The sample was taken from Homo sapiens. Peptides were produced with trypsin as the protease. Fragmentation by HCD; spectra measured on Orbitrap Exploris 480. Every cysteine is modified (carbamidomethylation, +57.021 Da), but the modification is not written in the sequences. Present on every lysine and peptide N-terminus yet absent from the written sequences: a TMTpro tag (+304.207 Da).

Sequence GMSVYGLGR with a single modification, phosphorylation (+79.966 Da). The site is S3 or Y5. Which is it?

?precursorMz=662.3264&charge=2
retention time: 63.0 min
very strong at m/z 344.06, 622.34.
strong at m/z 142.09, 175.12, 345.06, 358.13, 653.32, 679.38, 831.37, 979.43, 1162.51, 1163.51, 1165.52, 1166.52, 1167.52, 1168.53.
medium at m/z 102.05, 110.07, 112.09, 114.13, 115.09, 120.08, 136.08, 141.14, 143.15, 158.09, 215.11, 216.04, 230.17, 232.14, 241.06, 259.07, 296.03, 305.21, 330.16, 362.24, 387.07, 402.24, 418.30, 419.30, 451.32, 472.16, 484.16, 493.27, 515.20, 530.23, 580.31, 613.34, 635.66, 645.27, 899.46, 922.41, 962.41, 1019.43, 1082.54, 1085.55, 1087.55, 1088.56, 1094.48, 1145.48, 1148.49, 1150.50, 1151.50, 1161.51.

The modified residue is Y5: GMSVY[Phospho]GLGR. When tested against b3 at 580.31, y5 at 645.27 and b4 at 679.38, the placement at Y5 holds and the placement at S3 does not.

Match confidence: 99%
Matched peaks: immonium R-NH3 112.09, immonium Y 136.08, y1-NH3 158.09, y1 175.12, y2-NH3 215.11, immonium Y(ph) 216.04, y2 232.14, cleaved tag 305.21, b1 362.24, y4 402.24, b2 493.27, b3 580.31, precursor-H3PO4 2+ 613.34, y5 645.27, precursor-H2O 2+ 653.32, b4 679.38, y7 831.37, b5 922.41, y8 962.41, b6 979.43